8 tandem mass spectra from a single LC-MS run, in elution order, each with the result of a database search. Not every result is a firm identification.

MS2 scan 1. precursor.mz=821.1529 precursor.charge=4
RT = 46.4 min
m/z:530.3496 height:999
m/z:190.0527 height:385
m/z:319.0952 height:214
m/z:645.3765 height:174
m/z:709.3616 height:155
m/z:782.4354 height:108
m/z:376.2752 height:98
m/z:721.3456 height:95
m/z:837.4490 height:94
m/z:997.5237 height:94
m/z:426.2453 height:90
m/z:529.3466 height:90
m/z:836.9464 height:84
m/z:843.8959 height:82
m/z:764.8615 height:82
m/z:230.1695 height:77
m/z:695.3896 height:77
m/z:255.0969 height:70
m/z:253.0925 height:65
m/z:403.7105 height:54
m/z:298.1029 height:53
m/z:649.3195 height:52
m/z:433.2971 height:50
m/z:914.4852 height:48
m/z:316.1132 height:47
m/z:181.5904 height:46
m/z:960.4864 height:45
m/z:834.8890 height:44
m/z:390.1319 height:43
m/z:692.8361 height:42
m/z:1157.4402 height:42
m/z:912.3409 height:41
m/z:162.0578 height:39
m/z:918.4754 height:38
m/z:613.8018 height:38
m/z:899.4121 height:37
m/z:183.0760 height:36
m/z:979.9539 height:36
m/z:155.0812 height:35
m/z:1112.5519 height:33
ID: unidentified
Observed mass: 3280.582 Da

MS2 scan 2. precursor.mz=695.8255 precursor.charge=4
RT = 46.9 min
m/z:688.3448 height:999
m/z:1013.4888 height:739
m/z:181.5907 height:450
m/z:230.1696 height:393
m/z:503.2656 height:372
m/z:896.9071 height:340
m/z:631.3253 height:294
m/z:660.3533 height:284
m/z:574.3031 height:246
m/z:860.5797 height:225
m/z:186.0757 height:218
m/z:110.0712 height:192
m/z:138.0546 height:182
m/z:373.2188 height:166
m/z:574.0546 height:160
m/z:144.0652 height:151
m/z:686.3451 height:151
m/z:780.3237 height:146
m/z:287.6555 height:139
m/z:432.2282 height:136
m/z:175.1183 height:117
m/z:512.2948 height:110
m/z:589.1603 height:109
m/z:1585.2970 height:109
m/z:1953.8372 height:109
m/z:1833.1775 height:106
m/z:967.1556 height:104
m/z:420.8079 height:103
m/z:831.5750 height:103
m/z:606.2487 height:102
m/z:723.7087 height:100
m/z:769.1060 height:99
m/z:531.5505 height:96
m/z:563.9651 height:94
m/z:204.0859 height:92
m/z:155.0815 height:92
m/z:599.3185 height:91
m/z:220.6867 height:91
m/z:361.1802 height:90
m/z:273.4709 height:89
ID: no reliable match
Observed mass: 2779.273 Da

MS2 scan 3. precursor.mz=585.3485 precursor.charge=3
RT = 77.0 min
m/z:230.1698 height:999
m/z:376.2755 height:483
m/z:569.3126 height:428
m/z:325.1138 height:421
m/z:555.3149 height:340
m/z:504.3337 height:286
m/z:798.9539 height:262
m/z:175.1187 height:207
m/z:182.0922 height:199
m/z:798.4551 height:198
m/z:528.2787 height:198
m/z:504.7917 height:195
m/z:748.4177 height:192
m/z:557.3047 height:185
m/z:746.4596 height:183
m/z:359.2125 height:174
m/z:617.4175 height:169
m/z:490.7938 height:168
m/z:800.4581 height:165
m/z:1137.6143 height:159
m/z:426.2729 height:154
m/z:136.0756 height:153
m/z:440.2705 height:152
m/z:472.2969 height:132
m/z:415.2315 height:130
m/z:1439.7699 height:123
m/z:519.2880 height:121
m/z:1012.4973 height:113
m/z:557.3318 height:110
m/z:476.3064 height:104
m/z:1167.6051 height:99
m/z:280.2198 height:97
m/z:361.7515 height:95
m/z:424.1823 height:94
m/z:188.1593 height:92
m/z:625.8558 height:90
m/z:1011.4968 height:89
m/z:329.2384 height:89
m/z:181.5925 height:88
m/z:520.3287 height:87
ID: (+229.16)-K(+229.16)YLEEEQK(+229.16)
P(correct): 55%
Also possible: other, 45%
Observed mass: 1753.024 Da
Fragment matches: 230.1698: intact tag, 376.2755: y1, 504.3337: y2, 136.0756: imm(Y), 1167.6051: y7, 625.8558: b6^2

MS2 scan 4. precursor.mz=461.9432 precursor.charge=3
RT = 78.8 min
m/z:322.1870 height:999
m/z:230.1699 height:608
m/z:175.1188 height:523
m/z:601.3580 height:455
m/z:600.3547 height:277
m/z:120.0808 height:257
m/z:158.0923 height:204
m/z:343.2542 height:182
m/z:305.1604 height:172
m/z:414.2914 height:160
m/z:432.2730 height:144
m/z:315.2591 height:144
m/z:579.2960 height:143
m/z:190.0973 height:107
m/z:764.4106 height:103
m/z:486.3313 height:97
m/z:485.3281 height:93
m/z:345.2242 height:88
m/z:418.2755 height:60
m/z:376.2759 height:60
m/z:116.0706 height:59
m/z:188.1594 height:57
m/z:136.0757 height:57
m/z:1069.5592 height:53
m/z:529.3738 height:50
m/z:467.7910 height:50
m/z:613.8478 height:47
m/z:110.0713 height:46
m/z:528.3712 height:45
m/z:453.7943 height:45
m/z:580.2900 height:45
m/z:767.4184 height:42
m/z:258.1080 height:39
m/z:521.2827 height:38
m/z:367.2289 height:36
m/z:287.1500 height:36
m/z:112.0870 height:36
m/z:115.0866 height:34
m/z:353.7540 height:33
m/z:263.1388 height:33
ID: (+229.16)-K(+229.16)FEAFQR
P(correct): 40%
Also possible: other, 60%
Observed mass: 1382.808 Da
Fragment matches: 230.1699: intact tag, 175.1188: y1, 120.0808: imm(F), 158.0923: y1-NH3, 432.2730: b3^2, 467.7910: b4^2, 521.2827: y4, 112.0870: imm(R-NH3)

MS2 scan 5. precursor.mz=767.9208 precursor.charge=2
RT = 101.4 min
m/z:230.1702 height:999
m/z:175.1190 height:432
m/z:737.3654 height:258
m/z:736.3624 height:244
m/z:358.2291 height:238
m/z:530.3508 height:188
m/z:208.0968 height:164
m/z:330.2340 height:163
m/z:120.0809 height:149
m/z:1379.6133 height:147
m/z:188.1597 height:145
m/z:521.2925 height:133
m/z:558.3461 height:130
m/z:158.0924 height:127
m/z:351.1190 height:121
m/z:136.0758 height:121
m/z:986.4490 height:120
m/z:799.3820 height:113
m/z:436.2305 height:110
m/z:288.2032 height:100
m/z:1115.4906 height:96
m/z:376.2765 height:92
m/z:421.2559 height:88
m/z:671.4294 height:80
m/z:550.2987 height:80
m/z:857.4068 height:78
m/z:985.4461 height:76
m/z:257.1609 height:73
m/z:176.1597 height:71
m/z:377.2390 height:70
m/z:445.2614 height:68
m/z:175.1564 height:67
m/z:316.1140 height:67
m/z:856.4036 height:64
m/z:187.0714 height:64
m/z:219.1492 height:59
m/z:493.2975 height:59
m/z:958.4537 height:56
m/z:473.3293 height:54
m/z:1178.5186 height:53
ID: (+229.16)-FYSAYGSGPK(+229.16)
P(correct): 65%
Also possible: other, 35%
Observed mass: 1533.827 Da
Fragment matches: 230.1702: intact tag, 530.3508: y3, 120.0809: imm(F), 136.0758: imm(Y), 376.2765: y1, 377.2390: b1, 473.3293: y2

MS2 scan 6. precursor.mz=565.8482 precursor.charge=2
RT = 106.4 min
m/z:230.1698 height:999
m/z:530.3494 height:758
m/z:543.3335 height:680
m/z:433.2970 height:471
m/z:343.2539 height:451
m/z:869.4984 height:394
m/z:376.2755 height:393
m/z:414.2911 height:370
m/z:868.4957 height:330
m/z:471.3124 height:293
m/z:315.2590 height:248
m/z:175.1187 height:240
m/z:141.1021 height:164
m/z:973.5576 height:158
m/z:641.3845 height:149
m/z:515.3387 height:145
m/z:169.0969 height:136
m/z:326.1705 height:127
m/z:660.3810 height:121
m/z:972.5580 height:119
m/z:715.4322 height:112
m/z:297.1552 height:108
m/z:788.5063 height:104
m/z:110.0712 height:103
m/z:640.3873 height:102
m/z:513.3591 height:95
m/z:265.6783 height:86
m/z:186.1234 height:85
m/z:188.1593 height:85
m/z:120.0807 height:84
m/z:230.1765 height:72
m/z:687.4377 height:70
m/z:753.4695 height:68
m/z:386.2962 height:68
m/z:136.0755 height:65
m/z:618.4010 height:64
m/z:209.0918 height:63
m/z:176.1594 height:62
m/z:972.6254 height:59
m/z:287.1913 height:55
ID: (+229.16)-LQPFLQR
P(correct): 30%
Also possible: other, 70%
Observed mass: 1129.682 Da
Fragment matches: 230.1698: intact tag, 343.2539: b1, 471.3124: b2, 315.2590: a1, 175.1187: y1, 660.3810: y5, 715.4322: b4, 120.0807: imm(F), 687.4377: a4

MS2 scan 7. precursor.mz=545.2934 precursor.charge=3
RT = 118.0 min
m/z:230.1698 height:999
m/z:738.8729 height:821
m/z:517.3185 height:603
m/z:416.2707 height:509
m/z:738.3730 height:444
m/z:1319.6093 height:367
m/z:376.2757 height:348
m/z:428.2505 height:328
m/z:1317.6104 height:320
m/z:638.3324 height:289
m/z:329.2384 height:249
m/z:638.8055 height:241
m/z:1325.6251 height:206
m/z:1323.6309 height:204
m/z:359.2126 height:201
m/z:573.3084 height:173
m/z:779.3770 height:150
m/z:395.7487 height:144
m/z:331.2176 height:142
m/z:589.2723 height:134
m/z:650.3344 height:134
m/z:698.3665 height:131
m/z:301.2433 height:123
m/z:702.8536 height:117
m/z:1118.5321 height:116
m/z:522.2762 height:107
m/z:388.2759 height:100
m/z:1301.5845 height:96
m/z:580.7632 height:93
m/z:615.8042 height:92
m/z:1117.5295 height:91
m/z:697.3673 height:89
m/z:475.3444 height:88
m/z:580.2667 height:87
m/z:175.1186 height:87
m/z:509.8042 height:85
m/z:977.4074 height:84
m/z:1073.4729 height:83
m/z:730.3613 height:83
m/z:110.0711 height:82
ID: (+229.16)-EYQSFPYNK(+229.16)
P(correct): 40%
Also possible: other, 60%
Observed mass: 1632.858 Da
Fragment matches: 230.1698: intact tag, 376.2757: y1, 638.3324: y8^2, 359.2126: b1, 331.2176: a1, 650.3344: b3, 522.2762: b2

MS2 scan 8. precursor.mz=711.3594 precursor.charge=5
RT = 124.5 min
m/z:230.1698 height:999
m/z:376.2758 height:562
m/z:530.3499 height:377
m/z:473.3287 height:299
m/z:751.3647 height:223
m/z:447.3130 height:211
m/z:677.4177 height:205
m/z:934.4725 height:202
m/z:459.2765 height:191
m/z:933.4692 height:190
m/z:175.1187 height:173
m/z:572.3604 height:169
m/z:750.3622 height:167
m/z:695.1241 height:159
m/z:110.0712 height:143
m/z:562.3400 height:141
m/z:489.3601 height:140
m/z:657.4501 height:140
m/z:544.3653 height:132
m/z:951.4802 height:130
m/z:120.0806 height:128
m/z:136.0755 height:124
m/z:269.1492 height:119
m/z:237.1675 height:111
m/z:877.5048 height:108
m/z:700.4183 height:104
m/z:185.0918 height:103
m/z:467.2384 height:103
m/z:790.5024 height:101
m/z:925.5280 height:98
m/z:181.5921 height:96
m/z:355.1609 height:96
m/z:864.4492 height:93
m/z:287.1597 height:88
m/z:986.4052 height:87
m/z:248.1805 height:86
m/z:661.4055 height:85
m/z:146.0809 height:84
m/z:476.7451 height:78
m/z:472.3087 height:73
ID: no peptide assigned
Observed mass: 3551.761 Da

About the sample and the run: The sample analysed here came from Sus scrofa domesticus. Experimental condition: material: lung tissue; tmt mix: control and hydrogen sulfide inhalation lung samples; fraction: fraction 4. The enzyme used for digestion was trypsin. Precursors were fragmented using HCD; instrument: Orbitrap Fusion Lumos.